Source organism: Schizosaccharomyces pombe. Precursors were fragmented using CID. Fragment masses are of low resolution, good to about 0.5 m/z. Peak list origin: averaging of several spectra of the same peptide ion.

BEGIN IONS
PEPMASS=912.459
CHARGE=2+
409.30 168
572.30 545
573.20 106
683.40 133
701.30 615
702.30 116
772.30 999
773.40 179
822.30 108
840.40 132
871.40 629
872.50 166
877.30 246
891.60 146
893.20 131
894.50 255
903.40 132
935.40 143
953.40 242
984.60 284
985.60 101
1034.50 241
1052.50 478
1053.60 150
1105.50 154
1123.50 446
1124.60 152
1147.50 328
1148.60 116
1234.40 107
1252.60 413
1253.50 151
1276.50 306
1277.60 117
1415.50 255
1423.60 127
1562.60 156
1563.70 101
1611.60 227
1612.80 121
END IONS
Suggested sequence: IVTSFEYLVAEYFDK 99%
Modifications: none
Elemental formula: C88H126N16O26
Protein's organism: Schizosaccharomyces pombe
Residues whose order the peaks leave open: I1-V2, T3-S4, D14-K15
Peak annotations:
* 772.30 = y_6
* 871.40 = y_7
* 701.30 = y_5
* 572.30 = y_4
* 1052.50 = b_9
* 1123.50 = b_10
* 1252.60 = b_11
* 1147.50 = y_9
* 1276.50 = y_10
* 984.60 = y_8
* 1415.50 = b_12
* 953.40 = b_8
* 1034.50 = b_9-H2O
* 1611.60 = y_13
* 773.40 = y_6 13C
* 409.30 = y_3
* 872.50 = y_7 13C
* 1562.60 = b_13
* 1105.50 = b_10-H2O
* 1124.60 = b_10 13C
* 1253.50 = b_11 13C
* 1053.60 = b_9 13C
* 935.40 = b_8-H2O
* 840.40 = b_7
* 903.40 = precursor-H2O^2
* 1423.60 = y_11
* 1277.60 = y_10 13C
* 1148.60 = y_9 13C
* 702.30 = y_5 13C
* 822.30 = b_7-H2O
* 573.20 = y_4 13C
* 1563.70 = b_13 13C
* 985.60 = y_8 13C